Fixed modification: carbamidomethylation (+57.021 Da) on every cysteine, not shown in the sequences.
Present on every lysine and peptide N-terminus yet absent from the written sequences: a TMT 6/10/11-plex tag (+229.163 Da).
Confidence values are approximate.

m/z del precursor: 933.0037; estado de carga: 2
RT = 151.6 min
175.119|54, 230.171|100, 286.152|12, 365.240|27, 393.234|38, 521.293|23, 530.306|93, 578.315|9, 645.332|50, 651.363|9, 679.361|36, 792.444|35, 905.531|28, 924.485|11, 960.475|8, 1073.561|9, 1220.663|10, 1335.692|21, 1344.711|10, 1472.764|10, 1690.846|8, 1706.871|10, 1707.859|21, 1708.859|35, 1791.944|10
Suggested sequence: YQGTILSIDDNLQR
Chance of being right: 99%
Modified residues: only the fixed ones; Formula: C78[13C]4H134N21[15N]O27; Calculated mass: 1863.9893 Da; Error: +1.9 ppm; Backbone bonds with an ion: 9 of 13; Species: Homo sapiens; Measured neutral mass: 1863.993 Da
Annotation: 175.119 -> y(1); 230.171 -> intact tag; 286.152 -> y(2)-17; 365.240 -> a(1); 393.234 -> b(1); 521.293 -> b(2); 530.306 -> y(4); 578.315 -> b(3); 645.332 -> y(5); 651.363 -> a(4); 679.361 -> b(4); 792.444 -> b(5); 905.531 -> b(6); 924.485 -> parent-17^2+; 960.475 -> y(8); 1073.561 -> y(9); 1220.663 -> b(9); 1335.692 -> b(10); 1344.711 -> y(12); 1472.764 -> y(13)

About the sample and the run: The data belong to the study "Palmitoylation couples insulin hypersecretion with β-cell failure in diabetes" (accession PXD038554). Species: Mus musculus. Recorded for this sample: material: pancreatic islets; extract: acyl-RAC palmitoylated protein enrichment. Proteolysis was carried out with trypsin. MS instrument: Q Exactive HF.